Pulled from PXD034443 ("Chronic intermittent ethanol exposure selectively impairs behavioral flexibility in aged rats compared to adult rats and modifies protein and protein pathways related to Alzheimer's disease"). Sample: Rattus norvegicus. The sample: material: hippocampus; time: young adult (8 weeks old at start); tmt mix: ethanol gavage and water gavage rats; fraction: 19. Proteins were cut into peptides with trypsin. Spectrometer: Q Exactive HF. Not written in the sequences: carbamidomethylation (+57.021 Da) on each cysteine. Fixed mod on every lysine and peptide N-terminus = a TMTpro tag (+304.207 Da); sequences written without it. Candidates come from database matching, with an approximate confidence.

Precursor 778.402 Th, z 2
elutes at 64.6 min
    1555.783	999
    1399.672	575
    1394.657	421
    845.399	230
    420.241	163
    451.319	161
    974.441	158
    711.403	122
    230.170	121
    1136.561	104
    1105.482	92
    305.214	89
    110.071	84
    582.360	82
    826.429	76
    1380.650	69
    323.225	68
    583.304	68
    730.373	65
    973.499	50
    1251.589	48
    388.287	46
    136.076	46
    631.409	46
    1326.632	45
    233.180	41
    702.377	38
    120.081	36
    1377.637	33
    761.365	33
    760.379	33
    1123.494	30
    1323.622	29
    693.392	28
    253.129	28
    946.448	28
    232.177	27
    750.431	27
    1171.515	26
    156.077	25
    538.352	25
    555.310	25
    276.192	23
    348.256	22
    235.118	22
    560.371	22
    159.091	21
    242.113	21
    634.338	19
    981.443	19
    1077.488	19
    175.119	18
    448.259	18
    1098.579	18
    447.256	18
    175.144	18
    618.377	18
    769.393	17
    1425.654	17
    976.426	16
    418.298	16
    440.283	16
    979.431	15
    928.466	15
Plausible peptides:
1. DYFDEMK 99%
PTMs: only the fixed ones
Elemental formula: C58[13C]14H108N10[15N]4O21S
Calculated monoisotopic mass: 1554.7885 Da
Matched intensity: 34%
Backbone bonds with an ion: 6 of 6
Protein's organism: Rattus norvegicus
Order not fixed by the main ion series: none
Fragment matches: 120.081 [imm F], 136.076 [imm Y], 305.214 [tag ion], 420.241 [b(1)], 451.319 [y(1)], 555.310 [a(2)], 582.360 [y(2)], 583.304 [b(2)], 693.392 [y(3)-H2O], 702.377 [a(3)], 711.403 [y(3)], 730.373 [b(3)], 769.393 [parent-H2O++], 826.429 [y(4)], 845.399 [b(4)], 946.448 [a(5)], 973.499 [y(5)], 974.441 [b(5)], 1077.488 [a(6)], 1105.482 [b(6)], 1136.561 [y(6)]